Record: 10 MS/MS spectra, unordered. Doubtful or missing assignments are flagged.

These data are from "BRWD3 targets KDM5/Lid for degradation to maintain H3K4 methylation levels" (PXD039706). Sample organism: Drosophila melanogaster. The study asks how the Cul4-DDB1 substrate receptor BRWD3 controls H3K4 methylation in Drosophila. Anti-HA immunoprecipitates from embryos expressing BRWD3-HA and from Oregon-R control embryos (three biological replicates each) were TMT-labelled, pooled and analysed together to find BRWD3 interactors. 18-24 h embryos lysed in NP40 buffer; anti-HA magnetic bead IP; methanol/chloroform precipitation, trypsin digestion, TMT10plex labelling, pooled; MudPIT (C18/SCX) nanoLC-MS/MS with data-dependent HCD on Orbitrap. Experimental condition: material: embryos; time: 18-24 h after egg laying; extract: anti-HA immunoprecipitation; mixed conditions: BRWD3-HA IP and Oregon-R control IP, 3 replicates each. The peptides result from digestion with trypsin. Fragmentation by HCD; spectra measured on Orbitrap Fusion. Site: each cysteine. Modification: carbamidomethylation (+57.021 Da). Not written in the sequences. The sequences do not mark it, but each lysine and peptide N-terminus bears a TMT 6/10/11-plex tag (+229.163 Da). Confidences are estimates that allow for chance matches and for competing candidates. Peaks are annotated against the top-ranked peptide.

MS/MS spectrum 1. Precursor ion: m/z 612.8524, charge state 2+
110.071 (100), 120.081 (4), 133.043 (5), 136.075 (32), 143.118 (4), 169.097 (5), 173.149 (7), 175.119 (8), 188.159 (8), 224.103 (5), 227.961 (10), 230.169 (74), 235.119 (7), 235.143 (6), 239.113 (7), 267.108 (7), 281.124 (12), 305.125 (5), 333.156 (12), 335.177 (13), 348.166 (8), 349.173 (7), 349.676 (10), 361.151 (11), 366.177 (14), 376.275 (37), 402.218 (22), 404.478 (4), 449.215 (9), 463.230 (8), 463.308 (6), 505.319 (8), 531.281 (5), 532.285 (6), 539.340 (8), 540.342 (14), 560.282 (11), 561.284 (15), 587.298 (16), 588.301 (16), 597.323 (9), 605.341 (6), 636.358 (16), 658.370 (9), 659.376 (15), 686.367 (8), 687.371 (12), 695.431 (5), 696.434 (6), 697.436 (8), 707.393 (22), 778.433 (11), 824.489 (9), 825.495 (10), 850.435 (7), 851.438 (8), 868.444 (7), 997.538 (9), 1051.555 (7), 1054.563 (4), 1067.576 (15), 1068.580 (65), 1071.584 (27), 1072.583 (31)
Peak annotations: 376.275 y1 +K | 539.340 y2 +Y | 695.431 y4 +GV | 402.218 b2 +GD | 587.298 b4 +QG | 686.367 b5 +V | 658.370 a5 | 136.075 Y immonium | 230.169 intact tag
Sequences that fit:
#1 GDQGVYK [90%]
Precursor mass error: -1.1 ppm | Explained intensity: 24%

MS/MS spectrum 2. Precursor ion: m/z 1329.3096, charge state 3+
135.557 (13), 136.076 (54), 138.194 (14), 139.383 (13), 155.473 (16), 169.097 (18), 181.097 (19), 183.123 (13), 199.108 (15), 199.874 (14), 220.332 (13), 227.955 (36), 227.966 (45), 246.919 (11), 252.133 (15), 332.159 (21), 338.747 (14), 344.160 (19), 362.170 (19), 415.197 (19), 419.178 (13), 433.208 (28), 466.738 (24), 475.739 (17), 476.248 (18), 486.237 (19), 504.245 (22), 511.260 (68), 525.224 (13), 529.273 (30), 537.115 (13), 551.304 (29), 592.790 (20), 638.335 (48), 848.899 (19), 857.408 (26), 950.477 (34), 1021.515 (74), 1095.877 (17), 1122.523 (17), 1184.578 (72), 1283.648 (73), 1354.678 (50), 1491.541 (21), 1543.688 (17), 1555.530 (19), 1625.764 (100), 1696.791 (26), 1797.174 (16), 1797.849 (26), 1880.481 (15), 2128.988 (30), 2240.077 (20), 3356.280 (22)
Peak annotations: 529.273 y4 | 857.408 y7 +AEQ | 1122.523 y9 +HQ | 1625.764 y14 | 1696.791 y15 +A | 848.899 y15^2 | 1797.849 y16 +T | 2128.988 y19 +PAY | 551.304 b3 +SYA | 638.335 b4 +S | 950.477 b7 +PSQ | 1021.515 b8 +A | 1184.578 b9 +Y | 1283.648 b10 +V | 1354.678 b11 +A | 415.197 y3-NH3 | 511.260 y4-H2O | 169.097 int(AP) | 181.097 int(PT-H2O) | 199.108 int(PT) | 332.159 int(PAY) | 344.160 int(PTY-H2O) | 362.170 int(PTY) | 433.208 int(APTY) | 504.245 int(PTYAA) | 136.076 Y immonium
Sequences that fit:
#1 SYASPSQAYVAPTYAAPAYTAPAYATHQAEQPQER [90%]
Precursor mass error: -1.3 ppm | Explained intensity: 66%

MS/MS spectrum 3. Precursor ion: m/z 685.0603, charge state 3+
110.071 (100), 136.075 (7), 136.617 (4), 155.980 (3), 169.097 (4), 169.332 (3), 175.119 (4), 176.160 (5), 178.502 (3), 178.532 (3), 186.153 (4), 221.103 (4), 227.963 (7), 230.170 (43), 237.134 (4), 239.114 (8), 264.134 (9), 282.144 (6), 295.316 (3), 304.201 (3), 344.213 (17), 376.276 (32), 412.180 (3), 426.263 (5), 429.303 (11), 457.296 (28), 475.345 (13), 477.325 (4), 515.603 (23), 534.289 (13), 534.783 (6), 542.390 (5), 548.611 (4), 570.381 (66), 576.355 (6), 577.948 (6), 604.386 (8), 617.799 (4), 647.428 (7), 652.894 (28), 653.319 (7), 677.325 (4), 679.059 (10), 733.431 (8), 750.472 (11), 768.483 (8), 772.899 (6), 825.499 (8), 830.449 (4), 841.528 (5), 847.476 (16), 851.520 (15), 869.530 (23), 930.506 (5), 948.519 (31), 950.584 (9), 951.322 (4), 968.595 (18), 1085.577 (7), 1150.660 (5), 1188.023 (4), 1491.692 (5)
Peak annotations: 376.276 y1 +K | 475.345 y2 +V | 604.386 y3 +E | 733.431 y4 +E | 847.476 y5 +N | 948.519 y6 +T | 1085.577 y7 +H | 344.213 b1 +N | 457.296 b2 +I | 570.381 b3 +L | 768.483 b5 +PT | 869.530 b6 +T | 968.595 b7 +V | 830.449 y5-NH3 | 930.506 y6-H2O | 534.289 y7-H2O^2 | 534.783 y7-NH3^2 | 750.472 b5-H2O | 851.520 b6-H2O | 950.584 b7-H2O | 429.303 a2 | 542.390 a3 | 679.059 prec-H2O^3 | 221.103 int(HT-H2O) | 237.134 int(VH) | 239.114 int(HT) | 110.071 H immonium | 230.170 intact tag
Sequences that fit:
#1 NILPTTVHTNEEVK [99%]
Precursor mass error: -1.5 ppm | Explained intensity: 72%

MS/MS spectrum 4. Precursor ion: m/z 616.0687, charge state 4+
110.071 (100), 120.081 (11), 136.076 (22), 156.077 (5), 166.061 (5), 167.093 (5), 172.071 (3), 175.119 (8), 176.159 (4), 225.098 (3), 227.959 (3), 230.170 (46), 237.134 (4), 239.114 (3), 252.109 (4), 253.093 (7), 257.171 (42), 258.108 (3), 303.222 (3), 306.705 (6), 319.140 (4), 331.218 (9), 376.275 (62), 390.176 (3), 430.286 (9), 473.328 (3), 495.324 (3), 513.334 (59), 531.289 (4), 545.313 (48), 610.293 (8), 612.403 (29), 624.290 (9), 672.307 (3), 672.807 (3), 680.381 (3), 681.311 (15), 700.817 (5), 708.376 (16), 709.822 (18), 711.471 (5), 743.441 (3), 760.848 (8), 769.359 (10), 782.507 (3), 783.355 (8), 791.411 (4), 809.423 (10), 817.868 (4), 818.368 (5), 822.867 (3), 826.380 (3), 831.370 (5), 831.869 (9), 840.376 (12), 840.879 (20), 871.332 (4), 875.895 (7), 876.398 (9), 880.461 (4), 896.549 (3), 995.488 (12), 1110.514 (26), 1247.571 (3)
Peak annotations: 376.275 y1 +K | 513.334 y2 +H | 257.171 y2^2 | 612.403 y3 +V | 306.705 y3^2 | 711.471 y4 +V | 782.507 y5 +A | 896.549 y6 +N | 331.218 b1 +T | 430.286 b2 +V | 545.313 b3 +D | 708.376 b4 +Y | 809.423 b5 +T | 880.461 b6 +A | 995.488 b7 +D | 1110.514 b8 +D | 1247.571 b9 +H | 624.290 b9^2 | 681.311 b10^2 +N | 709.822 b11^2 +G | 783.355 b12^2 +F | 840.376 b13^2 +N | 875.895 b14^2 +A | 495.324 y2-H2O | 672.307 b10-H2O^2 | 700.817 b11-H2O^2 | 831.370 b13-H2O^2 | 831.869 b13-NH3^2 | 303.222 a1 | 680.381 a4 | 172.071 int(NG) | 225.098 int(DH-CO) | 237.134 int(VH) | 252.109 int(HN) | 253.093 int(DH) | 319.140 int(NGF) | 390.176 int(GFNA) | 110.071 H immonium | 120.081 F immonium | 136.076 Y immonium | 230.170 intact tag | 672.807 b10-H2O^2 isotope | 840.879 b13^2 isotope | 876.398 b14^2 isotope
Sequences that fit:
#1 TVDYTADDHNGFNAVVHK [99%]
Precursor mass error: +0.7 ppm | Explained intensity: 88%

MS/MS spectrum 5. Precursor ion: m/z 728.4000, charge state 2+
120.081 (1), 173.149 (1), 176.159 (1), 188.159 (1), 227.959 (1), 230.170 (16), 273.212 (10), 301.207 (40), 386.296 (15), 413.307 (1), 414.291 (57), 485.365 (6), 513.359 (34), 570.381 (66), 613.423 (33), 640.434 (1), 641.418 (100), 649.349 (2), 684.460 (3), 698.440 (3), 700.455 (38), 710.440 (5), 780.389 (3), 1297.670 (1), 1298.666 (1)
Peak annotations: 649.349 b5 | 780.389 b6 +M | 120.081 F immonium | 230.170 intact tag
Sequences that fit:
#1 SFGGAMLQLFR [60%]

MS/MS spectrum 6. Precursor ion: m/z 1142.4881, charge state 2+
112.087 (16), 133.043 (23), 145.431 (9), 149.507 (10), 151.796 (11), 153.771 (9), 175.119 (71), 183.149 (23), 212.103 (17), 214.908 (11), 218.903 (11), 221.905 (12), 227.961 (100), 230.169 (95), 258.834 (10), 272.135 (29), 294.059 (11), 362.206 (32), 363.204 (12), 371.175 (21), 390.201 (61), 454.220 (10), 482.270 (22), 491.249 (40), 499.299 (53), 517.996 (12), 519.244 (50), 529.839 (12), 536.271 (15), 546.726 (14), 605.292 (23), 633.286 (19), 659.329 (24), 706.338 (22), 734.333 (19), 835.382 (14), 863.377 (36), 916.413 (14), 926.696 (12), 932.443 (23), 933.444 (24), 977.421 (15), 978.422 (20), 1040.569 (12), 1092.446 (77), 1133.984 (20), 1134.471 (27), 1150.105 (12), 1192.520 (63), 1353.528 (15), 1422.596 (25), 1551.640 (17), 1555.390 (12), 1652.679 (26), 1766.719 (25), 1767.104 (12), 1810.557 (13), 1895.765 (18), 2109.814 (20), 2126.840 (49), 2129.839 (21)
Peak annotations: 175.119 y1 +R | 499.299 y4 +PLN | 659.329 y5 +C | 932.443 y7 +CL | 1192.520 y9 +ME | 390.201 b1 +C | 519.244 b2 +E | 633.286 b3 +N | 734.333 b4 +T | 863.377 b5 +E | 977.421 b6 +N | 1092.446 b7 +D | 272.135 y2-NH3 | 482.270 y4-NH3 | 362.206 a1 | 491.249 a2 | 605.292 a3 | 706.338 a4 | 835.382 a5 | 371.175 int(LCP) | 112.087 R-NH3 immonium | 133.043 C(cam) immonium | 230.169 intact tag | 933.444 y7 isotope
Sequences that fit:
#1 CENTENDMECLCPLNR [99%]
Precursor mass error: +1.1 ppm | Explained intensity: 56%

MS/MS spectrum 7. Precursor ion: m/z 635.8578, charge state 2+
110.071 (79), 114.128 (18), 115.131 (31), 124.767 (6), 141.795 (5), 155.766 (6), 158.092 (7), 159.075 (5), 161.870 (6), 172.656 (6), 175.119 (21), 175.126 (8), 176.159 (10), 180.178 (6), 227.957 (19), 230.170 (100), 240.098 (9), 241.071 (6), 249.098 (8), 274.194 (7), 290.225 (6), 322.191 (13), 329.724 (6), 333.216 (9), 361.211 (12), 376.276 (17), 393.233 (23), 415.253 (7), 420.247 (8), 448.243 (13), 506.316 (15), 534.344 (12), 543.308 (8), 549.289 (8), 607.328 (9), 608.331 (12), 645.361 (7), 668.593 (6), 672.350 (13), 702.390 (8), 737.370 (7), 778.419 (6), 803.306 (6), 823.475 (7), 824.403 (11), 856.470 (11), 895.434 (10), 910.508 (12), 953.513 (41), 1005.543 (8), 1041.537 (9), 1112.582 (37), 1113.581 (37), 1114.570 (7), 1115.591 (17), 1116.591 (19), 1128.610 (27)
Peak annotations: 376.276 y1 +K | 534.344 y3 +SA | 823.475 y6 +TST | 910.508 y7 +S | 361.211 b1 +M | 448.243 b2 +S | 549.289 b3 +T | 737.370 b5 +ST | 824.403 b6 +S | 895.434 b7 +A | 333.216 a1 | 420.247 a2 | 230.170 intact tag
Sequences that fit:
#1 MSTSTSAK [90%]
Precursor mass error: +0.5 ppm | Explained intensity: 27%

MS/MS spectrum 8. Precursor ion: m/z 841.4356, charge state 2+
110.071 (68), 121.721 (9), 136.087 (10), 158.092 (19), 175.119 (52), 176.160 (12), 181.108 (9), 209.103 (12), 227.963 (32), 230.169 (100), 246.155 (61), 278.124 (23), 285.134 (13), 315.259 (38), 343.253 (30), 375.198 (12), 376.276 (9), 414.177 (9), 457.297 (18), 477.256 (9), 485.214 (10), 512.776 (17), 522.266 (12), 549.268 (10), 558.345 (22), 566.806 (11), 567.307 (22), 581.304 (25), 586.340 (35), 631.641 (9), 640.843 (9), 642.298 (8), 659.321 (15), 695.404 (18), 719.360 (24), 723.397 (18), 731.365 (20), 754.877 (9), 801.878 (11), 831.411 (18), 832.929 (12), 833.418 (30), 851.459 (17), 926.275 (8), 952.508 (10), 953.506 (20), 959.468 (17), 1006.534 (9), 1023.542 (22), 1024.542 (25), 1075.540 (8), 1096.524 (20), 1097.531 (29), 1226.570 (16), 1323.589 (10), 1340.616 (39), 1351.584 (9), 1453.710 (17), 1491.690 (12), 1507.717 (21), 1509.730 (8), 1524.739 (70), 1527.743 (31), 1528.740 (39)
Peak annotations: 175.119 y1 +R | 246.155 y2 +A | 375.198 y3 +E | 522.266 y4 +F | 659.321 y5 +H | 831.411 y7 +TA | 959.468 y8 +Q | 1096.524 y9 +H | 343.253 b1 +I | 457.297 b2 +N | 586.340 b3 +E | 723.397 b4 +H | 851.459 b5 +Q | 952.508 b6 +T | 1023.542 b7 +A | 158.092 y1-NH3 | 642.298 y5-NH3 | 315.259 a1 | 558.345 a3 | 695.404 a4 | 414.177 int(HFE) | 485.214 int(AHFE) | 110.071 H immonium | 230.169 intact tag | 1024.542 b7 isotope
Sequences that fit:
#1 INEHQTAHFEAR [99%]
Precursor mass error: +1.9 ppm | Explained intensity: 49%

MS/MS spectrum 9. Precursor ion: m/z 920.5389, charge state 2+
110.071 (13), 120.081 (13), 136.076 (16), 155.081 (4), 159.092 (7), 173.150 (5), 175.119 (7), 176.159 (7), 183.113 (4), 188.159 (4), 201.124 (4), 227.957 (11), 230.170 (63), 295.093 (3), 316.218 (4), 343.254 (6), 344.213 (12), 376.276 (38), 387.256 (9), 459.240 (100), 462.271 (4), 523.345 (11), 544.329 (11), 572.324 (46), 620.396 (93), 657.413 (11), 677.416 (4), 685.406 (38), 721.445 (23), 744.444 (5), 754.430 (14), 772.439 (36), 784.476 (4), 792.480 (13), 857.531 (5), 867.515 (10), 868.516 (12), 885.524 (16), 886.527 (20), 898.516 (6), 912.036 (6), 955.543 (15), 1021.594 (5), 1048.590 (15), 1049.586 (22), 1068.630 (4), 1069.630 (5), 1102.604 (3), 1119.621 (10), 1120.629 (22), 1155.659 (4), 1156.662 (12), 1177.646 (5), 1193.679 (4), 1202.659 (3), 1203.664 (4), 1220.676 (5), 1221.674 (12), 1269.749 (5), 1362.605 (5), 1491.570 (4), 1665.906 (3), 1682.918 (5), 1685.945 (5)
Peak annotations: 376.276 y1 +K | 523.345 y2 +F | 620.396 y3 +P | 721.445 y4 +T | 792.480 y5 +A | 955.543 y6 +Y | 1068.630 y7 +L | 1155.659 y8 +S | 344.213 b1 +N | 459.240 b2 +D | 572.324 b3 +L | 685.406 b4 +L | 772.439 b5 +S | 885.524 b6 +L | 1048.590 b7 +Y | 1119.621 b8 +A | 1220.676 b9 +T | 754.430 b5-H2O | 867.515 b6-H2O | 1102.604 b8-NH3 | 1202.659 b9-H2O | 316.218 a1 | 544.329 a3 | 657.413 a4 | 744.444 a5 | 857.531 a6 | 183.113 int(LS-H2O) | 201.124 int(LS) | 120.081 F immonium | 136.076 Y immonium | 230.170 intact tag | 1203.664 b9-H2O isotope
Sequences that fit:
#1 NDLLSLYATPFK [99%]
Precursor mass error: +4.6 ppm | Explained intensity: 73%

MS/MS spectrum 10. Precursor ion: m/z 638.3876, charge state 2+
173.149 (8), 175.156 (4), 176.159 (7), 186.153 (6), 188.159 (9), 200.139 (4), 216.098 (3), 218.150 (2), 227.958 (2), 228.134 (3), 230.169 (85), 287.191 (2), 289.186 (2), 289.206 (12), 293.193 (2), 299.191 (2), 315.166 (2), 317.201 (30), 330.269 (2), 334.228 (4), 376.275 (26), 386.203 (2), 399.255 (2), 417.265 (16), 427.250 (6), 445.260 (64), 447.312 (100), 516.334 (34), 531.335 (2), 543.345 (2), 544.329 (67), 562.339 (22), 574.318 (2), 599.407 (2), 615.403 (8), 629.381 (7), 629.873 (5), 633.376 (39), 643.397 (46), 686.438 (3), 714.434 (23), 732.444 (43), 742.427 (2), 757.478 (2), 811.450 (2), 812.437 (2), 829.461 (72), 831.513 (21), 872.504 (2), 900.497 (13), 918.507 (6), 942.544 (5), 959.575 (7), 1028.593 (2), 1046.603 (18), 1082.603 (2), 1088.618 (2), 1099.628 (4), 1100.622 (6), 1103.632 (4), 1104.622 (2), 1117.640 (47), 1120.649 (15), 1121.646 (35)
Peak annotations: 376.275 y1 +K | 447.312 y2 +A | 562.339 y3 +D | 633.376 y4 +A | 732.444 y5 +V | 831.513 y6 +V | 959.575 y7 +Q | 317.201 b1 +S | 445.260 b2 +Q | 544.329 b3 +V | 643.397 b4 +V | 714.434 b5 +A | 829.461 b6 +D | 900.497 b7 +A | 942.544 y7-NH3 | 427.250 b2-H2O | 811.450 b6-H2O | 812.437 b6-NH3 | 289.206 a1 | 417.265 a2 | 516.334 a3 | 615.403 a4 | 686.438 a5 | 872.504 a7 | 629.381 prec-H2O^2 | 629.873 prec-NH3^2 | 200.139 int(QV-CO) | 228.134 int(QV) | 230.169 intact tag
Sequences that fit:
#1 SQVVADAK [99%]
Precursor mass error: +0.5 ppm | Explained intensity: 78%